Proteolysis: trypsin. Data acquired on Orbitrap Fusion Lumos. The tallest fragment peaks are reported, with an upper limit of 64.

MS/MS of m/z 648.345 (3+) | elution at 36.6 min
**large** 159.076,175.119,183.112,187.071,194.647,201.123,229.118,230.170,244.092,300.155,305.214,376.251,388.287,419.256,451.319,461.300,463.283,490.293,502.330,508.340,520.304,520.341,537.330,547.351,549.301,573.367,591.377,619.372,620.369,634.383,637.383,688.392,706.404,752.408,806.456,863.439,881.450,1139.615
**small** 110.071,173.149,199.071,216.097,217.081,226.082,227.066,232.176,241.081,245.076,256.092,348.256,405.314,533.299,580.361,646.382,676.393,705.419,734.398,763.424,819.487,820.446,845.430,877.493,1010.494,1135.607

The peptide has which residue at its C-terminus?
Lysine, symbol K.

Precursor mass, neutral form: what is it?
The m/z less the proton mass (1.00728), all multiplied by 3, is 1942.013 Da.

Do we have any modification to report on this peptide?
Yes, the following: a TMTpro tag on K5 and a TMTpro tag on K12.

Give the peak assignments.
y1 = 451.319, y2 = 508.340, y3 = 637.383, y4 = 752.408, y5 = 881.450, y6 = 1010.494, b2 = 229.118, b3 = 300.155, b5 = 819.487, y3-H2O = 619.372, y4-H2O = 734.398, y5-H2O = 863.439, a2 = 201.123, int. ASK[TMTpro]-H2O = 573.367, int. ASK[TMTpro] = 591.377, int. SK[TMTpro]N = 634.383, int. K[TMTpro]NE = 676.393, int. ASK[TMTpro]N = 705.419, int. DASK[TMTpro] = 706.404, int. SK[TMTpro]NE = 763.424, whole tag = 305.214

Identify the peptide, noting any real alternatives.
{"IDASK[TMTpro]NEEDEGK[TMTpro]": "almost certain, 99%"}

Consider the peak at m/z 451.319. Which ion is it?
m/z 451.319 is assigned as y1, that is, the last residue (K), charge 1+.